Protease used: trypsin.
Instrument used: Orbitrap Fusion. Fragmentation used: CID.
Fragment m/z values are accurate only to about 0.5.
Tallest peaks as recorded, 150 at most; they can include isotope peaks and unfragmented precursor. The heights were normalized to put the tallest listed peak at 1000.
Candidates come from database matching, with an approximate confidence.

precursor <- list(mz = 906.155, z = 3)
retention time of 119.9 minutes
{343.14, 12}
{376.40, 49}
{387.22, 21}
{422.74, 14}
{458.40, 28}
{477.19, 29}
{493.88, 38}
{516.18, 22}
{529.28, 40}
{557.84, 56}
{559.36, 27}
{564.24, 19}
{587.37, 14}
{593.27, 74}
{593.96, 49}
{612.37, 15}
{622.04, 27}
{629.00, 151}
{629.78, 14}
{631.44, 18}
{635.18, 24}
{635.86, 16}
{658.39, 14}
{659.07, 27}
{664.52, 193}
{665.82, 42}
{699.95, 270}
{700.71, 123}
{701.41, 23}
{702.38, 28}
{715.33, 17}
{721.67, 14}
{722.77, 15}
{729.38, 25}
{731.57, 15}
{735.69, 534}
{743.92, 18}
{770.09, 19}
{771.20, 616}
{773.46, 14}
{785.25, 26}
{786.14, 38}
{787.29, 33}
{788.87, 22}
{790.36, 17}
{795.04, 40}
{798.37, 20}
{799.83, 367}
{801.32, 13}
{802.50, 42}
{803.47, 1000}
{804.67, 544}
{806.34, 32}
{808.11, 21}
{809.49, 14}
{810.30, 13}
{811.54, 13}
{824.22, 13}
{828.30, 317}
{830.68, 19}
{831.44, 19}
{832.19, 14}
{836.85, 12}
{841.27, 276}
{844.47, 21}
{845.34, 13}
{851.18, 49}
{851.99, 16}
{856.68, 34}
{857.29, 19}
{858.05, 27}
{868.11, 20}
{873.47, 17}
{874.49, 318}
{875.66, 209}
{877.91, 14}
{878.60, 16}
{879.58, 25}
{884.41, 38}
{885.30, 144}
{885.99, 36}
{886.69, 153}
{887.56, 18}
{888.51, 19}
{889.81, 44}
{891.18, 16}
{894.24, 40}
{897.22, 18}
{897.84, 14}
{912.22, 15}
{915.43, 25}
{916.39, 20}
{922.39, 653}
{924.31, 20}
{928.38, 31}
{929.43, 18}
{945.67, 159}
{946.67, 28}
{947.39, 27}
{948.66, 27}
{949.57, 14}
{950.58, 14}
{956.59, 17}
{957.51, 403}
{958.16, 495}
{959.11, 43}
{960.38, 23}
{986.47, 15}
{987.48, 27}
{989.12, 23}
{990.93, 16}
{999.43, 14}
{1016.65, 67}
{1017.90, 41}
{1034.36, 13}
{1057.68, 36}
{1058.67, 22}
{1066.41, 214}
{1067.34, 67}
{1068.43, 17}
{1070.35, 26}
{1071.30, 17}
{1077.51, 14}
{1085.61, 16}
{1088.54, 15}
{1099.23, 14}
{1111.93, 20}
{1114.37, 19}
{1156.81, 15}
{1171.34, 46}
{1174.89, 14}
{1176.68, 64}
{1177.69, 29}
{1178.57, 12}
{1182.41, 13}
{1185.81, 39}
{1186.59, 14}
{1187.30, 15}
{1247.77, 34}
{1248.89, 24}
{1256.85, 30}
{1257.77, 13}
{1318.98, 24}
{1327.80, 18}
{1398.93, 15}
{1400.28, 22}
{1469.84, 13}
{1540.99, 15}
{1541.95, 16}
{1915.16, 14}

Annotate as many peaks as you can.
376.40  y_1
803.47  y_6
874.49  y_7
945.67  y_8
1016.65  y_9
1176.68  y_10
1247.77  y_11
702.38  b_6
844.47  b_8
915.43  b_9
1057.68  b_11
1185.81  b_13
1256.85  b_14
629.00  b_14++
664.52  b_15++
699.95  b_16++
735.69  b_17++
771.20  b_18++
851.18  b_19++
886.69  b_20++
922.39  b_21++
957.51  b_22++
1171.34  b_27++
804.67  y_6 M+1
845.34  b_8 M+1
875.66  y_7 M+1
946.67  y_8 M+1
1058.67  b_11 M+1
1177.69  y_10 M+1
1248.89  y_11 M+1
1257.77  b_14 M+1

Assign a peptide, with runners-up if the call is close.
(+229.16)-AASTAAAAAAAGAAAAAAC(+57.02)AAAPASATK(+229.16), probability 99%

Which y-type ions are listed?
y1, y6, y7, y8, y9, y10 and y11.

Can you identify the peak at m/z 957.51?
The ion observed at m/z 957.51 is b_22++. It represents the first 22 residues (AASTAAAAAAAGAAAAAACAAA), charge 2+.

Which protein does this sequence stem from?
Lupus brain antigen (PAPYR_5021, A0ABQ8UKL9), residues 479 to 506.

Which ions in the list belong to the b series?
b6, b8, b9, b11, b13, b14, b15, b16, b17, b18, b19, b20, b21, b22 and b27.